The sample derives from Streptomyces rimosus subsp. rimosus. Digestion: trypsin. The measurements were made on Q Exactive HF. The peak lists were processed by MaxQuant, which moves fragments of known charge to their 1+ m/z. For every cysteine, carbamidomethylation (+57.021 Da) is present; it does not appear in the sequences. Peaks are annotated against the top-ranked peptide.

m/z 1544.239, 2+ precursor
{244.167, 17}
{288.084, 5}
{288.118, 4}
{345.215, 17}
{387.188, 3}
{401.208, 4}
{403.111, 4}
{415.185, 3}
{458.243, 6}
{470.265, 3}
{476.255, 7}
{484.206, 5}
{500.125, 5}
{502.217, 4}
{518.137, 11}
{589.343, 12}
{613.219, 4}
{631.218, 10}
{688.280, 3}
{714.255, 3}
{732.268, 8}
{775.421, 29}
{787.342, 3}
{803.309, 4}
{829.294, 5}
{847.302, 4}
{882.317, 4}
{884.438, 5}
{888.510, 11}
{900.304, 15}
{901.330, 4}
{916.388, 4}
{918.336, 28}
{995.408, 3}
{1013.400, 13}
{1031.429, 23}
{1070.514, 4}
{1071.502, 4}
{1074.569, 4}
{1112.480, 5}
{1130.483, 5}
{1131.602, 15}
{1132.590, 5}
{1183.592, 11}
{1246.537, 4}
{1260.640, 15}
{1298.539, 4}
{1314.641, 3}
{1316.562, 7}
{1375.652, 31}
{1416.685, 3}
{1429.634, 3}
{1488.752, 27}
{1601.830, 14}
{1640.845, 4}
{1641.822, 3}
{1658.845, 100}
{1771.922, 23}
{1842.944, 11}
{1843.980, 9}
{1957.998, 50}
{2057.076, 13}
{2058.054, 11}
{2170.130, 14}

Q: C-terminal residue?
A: That is lysine (K).

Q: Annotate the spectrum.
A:
244.167: y2
288.084: internal DDG
288.118: internal TDA
345.215: y3
387.188: internal GDLT
403.111: b4
415.185: internal IDEG
458.243: y4-H2O
476.255: y4
500.125: b5-H2O
518.137: b5
589.343: y5
613.219: b6-H2O
631.218: b6
714.255: b7-H2O
732.268: b7
775.421: y6
829.294: b8-H2O
847.302: b8
888.510: y7
900.304: b9-H2O
918.336: b9
1013.400: b10-H2O
1031.429: b10
1074.569: y9
1112.480: b11-H2O
1130.483: b11
1131.602: y10
1260.640: y11
1298.539: b13-H2O
1316.562: b13
1375.652: y12
1429.634: b14
1488.752: y13
1601.830: y14
1640.845: y15-H2O
1641.822: y15-NH3
1658.845: y15
1771.922: y16
1842.944: y17
1957.998: y18
2057.076: y19
2170.130: y20

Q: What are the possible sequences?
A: DDDGDLTDALVDAIGLIDEGGEIWLMTPK, confident, 98%